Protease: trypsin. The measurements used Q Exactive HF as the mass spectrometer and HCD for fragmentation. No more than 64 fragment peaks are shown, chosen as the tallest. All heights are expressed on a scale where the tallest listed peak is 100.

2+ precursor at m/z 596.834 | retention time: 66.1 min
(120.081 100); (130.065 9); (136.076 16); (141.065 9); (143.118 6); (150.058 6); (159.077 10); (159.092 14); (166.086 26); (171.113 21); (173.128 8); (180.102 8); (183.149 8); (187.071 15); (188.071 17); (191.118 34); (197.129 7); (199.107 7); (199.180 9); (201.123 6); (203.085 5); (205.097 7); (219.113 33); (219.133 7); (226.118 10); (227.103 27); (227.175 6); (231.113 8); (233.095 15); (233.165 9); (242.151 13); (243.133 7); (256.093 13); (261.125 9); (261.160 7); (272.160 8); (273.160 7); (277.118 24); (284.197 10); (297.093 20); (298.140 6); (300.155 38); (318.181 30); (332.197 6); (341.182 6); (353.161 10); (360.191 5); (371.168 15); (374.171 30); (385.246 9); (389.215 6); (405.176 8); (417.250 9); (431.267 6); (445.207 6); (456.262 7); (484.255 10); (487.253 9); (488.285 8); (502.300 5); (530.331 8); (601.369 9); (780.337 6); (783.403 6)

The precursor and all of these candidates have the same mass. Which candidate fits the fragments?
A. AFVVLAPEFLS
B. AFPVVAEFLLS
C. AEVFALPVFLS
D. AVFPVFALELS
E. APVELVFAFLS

Answer: A, AFVVLAPEFLS. How many b and y ions match? 6 for A, 2 for B, 2 for C, 3 for D and 1 for E.

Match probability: 99%
Peak assignments:
120.08 imm(F)
191.12 a2
201.12 y2-H2O
219.11 b2
219.13 y2
284.20 int(VLA)
298.14 int(APE)
318.18 b3
374.17 int(PEF)
417.25 b4
445.21 int(APEF)
487.25 int(PEFL)
530.33 b5
601.37 b6